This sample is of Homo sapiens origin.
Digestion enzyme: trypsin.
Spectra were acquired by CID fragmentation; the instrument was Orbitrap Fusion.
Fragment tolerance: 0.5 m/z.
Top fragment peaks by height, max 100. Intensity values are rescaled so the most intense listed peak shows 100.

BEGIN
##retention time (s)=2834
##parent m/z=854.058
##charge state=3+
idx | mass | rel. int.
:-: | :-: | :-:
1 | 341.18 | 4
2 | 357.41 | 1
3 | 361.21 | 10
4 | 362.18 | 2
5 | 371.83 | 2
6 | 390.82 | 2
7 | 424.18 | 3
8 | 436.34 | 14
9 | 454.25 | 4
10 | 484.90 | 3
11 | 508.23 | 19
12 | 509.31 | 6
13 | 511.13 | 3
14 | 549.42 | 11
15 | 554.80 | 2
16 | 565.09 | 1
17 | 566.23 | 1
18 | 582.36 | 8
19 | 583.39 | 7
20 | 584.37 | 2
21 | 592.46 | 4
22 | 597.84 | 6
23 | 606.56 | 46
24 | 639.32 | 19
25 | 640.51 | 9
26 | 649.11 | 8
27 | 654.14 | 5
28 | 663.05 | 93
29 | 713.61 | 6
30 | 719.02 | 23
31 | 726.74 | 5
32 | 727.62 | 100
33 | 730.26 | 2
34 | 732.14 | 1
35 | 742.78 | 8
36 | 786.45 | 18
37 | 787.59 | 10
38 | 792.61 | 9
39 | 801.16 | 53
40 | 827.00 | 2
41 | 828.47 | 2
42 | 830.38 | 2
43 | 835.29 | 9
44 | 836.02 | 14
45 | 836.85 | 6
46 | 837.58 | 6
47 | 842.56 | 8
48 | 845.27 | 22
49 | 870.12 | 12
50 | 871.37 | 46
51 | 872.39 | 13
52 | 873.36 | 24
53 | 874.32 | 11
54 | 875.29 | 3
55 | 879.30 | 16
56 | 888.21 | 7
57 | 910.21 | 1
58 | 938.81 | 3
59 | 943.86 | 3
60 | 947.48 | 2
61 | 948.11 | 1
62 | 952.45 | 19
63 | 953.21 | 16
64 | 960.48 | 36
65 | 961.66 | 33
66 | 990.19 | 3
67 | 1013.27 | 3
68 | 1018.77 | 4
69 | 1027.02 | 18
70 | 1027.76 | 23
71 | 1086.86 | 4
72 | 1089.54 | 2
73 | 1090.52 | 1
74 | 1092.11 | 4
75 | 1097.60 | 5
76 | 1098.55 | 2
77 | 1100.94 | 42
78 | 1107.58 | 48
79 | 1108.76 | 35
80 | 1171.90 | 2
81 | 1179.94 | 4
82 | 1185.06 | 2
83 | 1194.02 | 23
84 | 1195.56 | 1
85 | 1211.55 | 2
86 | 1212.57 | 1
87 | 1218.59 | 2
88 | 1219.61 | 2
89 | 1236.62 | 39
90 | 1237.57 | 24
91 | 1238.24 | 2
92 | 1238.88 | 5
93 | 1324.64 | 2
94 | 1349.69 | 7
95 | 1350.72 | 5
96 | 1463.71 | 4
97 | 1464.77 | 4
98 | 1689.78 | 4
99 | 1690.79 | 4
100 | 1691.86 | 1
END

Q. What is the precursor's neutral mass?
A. 2559.152 Da, which is the difference m/z − 1.00728 multiplied by 3.

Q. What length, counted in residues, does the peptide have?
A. Peptide length = 19 residues.

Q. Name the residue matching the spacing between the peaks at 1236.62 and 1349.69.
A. Between the peaks lies a gap of 113.07, matching leucine or isoleucine (L/I), for which the residue mass is 113.08.

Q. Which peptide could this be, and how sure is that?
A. [TMT6plex]-GHSAC[Carbamidomethyl]EPENLEFSSFMFWR (99%)

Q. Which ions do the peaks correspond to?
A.
361.21 → y_2+
362.18 → y_2+ isotope
371.83 → b_5++
424.18 → b_2+
436.34 → b_6++
484.90 → b_7++
508.23 → y_3+
509.31 → y_3+ isotope
549.42 → b_8++
582.36 → b_4+
606.56 → b_9++
639.32 → y_4+
640.51 → y_4+ isotope
663.05 → b_10++
727.62 → b_11++
786.45 → y_5+
787.59 → y_5+ isotope
801.16 → b_12++
845.27 → y_13++
871.37 → b_6+
872.39 → b_6+ isotope
873.36 → y_6+
874.32 → y_6+ isotope
952.45 → b_15-H2O++
960.48 → y_7+
990.19 → y_15++
1027.02 → b_16++
1097.60 → b_8+
1098.55 → b_8+ isotope
1100.94 → b_17++
1107.58 → y_8+
1108.76 → y_8+ isotope
1194.02 → b_18++
1211.55 → b_9+
1212.57 → b_9+ isotope
1236.62 → y_9+
1237.57 → y_9+ isotope
1324.64 → b_10+
1349.69 → y_10+
1350.72 → y_10+ isotope
1463.71 → y_11+
1464.77 → y_11+ isotope
1689.78 → y_13+
1690.79 → y_13+ isotope

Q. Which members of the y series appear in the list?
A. y2, y3, y4, y5, y6, y7, y8, y9, y10, y11, y13 and y15.